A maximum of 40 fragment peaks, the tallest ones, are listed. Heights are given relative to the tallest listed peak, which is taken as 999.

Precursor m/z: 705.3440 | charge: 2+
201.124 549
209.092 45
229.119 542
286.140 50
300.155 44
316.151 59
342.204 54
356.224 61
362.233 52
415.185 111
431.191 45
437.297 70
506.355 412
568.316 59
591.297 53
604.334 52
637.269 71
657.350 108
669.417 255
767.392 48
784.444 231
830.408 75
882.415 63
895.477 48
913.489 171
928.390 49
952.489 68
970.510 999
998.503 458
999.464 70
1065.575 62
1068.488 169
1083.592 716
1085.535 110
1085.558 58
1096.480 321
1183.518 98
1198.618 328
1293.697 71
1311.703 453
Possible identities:
- LDLGEDYPS[Phospho]GK[Label:2H(4)]K[Label:2H(4)], 99%
Chemical formula: C58H85[2H]8N14O24P; Calculated monoisotopic mass: 1408.6727 Da; Intensity explained: 66%; Cleavages seen: 5 of 11; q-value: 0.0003; Order taken from the database: L1-D2, G4-E5, P8-K12
Assignments:
201.12: a2+
229.12: b2+
286.14: internal DLG
300.16: internal LGE
342.20: b3+
415.19: internal DLGE
506.36: y5-H3PO4+
591.30: y10++
604.33: y5+
669.42: y6-H3PO4+
767.39: y6+
784.44: y7-H3PO4+
882.42: y7+
913.49: y8-H3PO4+
970.51: y9-H3PO4+
1068.49: y9+
1083.59: y10-H3PO4+
1198.62: y11-H3PO4+

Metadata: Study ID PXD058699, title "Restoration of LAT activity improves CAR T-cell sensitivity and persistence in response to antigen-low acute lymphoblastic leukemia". The specimen is from Homo sapiens. Digested with trypsin. Note that the instrument was Q Exactive HF-X. Note that fragments of known charge are reported as if singly charged.